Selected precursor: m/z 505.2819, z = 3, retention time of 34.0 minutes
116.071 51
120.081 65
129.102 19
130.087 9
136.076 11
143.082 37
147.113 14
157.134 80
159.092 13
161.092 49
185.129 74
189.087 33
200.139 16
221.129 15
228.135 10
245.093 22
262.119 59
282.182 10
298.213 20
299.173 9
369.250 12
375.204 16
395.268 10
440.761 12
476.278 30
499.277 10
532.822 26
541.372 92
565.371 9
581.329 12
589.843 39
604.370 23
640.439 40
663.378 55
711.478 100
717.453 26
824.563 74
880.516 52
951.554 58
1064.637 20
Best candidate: STFNLAYLKDLTK
Match confidence: near certain
Precursor error: +3.3 ppm | Share of listed intensity explained: 66% | Backbone bonds with an ion: 9 of 12 | Source protein: DNA polymerase sliding clamp (pcn, Q6LWJ8) | Protein's organism: Methanococcus maripaludis
Peak annotations:
116.071	y(2)-NH3 2+
120.081	immonium F
129.102	y(1)-H2O
130.087	y(1)-NH3
136.076	immonium Y
147.113	y(1)
157.134	int(LA-CO)
161.092	a(2)
185.129	int(LA)
189.087	b(2)
200.139	int(NL-CO)
228.135	int(NL)
262.119	int(FN)
299.173	int(NLA)
375.204	int(FNL)
440.761	y(7) 2+
476.278	y(4)
499.277	parent-H2O 3+
532.822	y(9) 2+
581.329	y(10)-NH3 2+
589.843	y(10) 2+
604.370	y(5)
663.378	y(11) 2+
717.453	y(6)
880.516	y(7)
951.554	y(8)
1064.637	y(9)

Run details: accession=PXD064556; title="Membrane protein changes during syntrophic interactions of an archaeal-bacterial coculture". Organisms in this study: Nitratidesulfovibrio vulgaris str. Hildenborough and Methanococcus maripaludis S2. Sample conditions: treatment: monoculture; material: whole cells; medium: CCMA medium, anaerobic, 37 °C; time: stationary phase. Digestion of the proteins employed trypsin. The fragmentation method was HCD, and the measurements were made on Orbitrap Exploris 480.